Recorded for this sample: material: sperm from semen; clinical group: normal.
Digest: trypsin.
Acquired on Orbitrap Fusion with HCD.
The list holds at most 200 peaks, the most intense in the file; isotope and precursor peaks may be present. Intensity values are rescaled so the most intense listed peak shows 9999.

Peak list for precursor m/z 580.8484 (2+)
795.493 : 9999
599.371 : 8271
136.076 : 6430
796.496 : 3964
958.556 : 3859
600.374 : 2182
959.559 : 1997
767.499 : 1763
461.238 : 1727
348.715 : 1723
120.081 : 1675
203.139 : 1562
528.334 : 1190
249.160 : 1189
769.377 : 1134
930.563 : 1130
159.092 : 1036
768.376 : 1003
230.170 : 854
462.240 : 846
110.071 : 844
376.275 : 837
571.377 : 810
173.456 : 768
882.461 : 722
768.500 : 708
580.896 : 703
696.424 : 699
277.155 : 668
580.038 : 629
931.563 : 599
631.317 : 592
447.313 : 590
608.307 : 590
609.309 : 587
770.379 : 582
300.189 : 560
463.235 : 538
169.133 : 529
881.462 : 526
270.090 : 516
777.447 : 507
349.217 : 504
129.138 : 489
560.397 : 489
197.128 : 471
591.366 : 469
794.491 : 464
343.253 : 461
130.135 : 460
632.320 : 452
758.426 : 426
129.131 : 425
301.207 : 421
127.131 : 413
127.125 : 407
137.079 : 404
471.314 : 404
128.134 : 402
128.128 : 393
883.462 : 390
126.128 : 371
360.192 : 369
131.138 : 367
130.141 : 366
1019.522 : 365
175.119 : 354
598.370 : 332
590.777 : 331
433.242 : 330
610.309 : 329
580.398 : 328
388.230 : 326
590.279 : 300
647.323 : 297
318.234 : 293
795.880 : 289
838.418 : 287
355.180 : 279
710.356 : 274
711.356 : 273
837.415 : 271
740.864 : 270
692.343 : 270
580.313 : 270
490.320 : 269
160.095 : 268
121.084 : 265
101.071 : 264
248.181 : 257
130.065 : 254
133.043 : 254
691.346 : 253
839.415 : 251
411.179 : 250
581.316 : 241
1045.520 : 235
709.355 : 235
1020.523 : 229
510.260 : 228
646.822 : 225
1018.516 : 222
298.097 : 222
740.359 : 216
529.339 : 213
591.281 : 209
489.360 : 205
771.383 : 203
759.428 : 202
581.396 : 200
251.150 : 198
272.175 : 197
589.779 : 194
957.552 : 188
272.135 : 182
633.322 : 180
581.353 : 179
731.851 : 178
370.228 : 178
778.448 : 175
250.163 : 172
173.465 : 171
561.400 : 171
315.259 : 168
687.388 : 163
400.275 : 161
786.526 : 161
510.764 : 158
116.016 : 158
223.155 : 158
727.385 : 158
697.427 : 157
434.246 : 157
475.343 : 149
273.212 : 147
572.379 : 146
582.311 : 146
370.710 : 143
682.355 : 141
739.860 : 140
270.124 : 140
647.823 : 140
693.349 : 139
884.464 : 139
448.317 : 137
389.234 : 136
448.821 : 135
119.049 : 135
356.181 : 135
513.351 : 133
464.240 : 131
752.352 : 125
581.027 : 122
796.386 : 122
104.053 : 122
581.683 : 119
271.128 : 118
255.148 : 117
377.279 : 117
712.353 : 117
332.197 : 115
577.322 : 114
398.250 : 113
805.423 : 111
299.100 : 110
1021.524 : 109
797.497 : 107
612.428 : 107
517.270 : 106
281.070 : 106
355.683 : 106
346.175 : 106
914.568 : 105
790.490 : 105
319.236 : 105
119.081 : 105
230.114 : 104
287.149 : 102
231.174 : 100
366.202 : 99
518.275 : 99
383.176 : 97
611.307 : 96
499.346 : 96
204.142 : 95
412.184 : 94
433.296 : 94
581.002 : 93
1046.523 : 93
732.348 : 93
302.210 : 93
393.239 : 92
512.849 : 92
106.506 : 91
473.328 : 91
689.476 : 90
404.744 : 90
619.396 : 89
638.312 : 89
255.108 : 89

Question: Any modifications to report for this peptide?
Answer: Yes, this peptide carries a TMT 6/10/11-plex tag on the N-terminus.

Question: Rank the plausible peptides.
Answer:
* [+229.1629]-IGAGAPVYLA, probability 99%

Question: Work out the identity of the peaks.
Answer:
203.14,y2
366.20,y3
343.25,b1
400.28,b2
471.31,b3
528.33,b4
599.37,b5
696.42,b6
795.49,b7
958.56,b8
315.26,a1
571.38,a5
767.50,a7
930.56,a8
169.13,internal PV-CO
197.13,internal PV
249.16,internal YL-CO
277.16,internal YL
360.19,internal PVY
136.08,imm(Y)
230.17,whole tag
126.13,tag reporter
127.13,tag reporter
127.13,tag reporter
128.13,tag reporter
128.13,tag reporter
129.13,tag reporter
129.14,tag reporter
130.14,tag reporter
130.14,tag reporter
131.14,tag reporter
137.08,imm(Y) iso1
204.14,y2 iso1
231.17,whole tag iso1
250.16,internal YL-CO iso1
529.34,b4 iso1
572.38,a5 iso1
600.37,b5 iso1
697.43,b6 iso1
768.50,a7 iso1
796.50,b7 iso1
797.50,b7 iso2
931.56,a8 iso1
959.56,b8 iso1

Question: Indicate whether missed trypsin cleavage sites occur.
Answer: Zero missed sites.

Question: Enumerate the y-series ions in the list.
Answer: y2 and y3.